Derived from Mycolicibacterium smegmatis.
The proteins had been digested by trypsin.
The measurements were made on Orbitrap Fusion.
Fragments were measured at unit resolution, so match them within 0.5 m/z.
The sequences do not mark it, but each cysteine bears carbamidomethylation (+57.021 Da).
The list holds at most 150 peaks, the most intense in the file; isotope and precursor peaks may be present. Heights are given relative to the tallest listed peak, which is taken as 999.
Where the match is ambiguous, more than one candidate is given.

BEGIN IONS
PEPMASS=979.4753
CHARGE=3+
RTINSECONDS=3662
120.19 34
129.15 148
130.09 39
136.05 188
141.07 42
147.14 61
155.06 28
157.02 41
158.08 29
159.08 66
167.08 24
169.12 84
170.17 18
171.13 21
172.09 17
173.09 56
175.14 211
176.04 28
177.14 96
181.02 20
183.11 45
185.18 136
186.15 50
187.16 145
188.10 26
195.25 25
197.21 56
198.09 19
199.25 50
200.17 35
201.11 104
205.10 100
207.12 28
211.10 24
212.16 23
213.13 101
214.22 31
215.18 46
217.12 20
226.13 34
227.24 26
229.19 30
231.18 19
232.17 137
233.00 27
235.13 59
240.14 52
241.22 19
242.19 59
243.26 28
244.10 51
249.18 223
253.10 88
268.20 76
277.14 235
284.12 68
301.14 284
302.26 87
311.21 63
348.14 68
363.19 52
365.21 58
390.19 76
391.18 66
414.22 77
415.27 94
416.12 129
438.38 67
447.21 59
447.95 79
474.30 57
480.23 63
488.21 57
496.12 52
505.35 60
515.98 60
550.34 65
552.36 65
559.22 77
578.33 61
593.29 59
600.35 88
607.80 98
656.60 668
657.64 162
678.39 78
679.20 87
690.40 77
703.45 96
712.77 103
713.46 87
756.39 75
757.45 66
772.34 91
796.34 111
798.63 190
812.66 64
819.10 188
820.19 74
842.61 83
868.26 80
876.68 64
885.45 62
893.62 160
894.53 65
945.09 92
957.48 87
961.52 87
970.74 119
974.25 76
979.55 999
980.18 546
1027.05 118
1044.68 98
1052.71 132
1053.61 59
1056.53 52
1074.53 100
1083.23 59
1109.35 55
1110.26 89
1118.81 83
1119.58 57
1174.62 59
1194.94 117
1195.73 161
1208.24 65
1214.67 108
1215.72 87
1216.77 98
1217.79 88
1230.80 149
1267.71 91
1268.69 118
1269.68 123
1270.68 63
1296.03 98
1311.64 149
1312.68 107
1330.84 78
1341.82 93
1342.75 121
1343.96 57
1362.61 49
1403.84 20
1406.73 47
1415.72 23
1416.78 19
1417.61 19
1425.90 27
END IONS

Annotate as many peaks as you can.
y1 175.14, y4 480.23, y5 593.29, y6 756.39, y7 893.62, y10 1214.67, y11 1311.64, y11++ 656.60, y14++ 819.10, y15++ 876.68, y18++ 1083.23, y19++ 1118.81, y21++ 1216.77, b2 205.10, b5 505.35, b8 772.34, b9 885.45, y12-H2O 1406.73, b3-H2O 244.10, b5-NH3 488.21, a2 177.14, a4 363.19, y16++ or b18-H2O++ 945.09, imm F 120.19, imm Y 136.05, y7 isotope 894.53, y10 isotope 1215.72, y11 isotope 1312.68

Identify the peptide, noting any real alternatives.
GFGENPVAIYHDPDLPPSHHYLAAYR (confidence 99%)

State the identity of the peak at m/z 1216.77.
The annotation at m/z 1216.77 is y21++, which stands for the last 21 residues (PVAIYHDPDLPPSHHYLAAYR), charge 2+.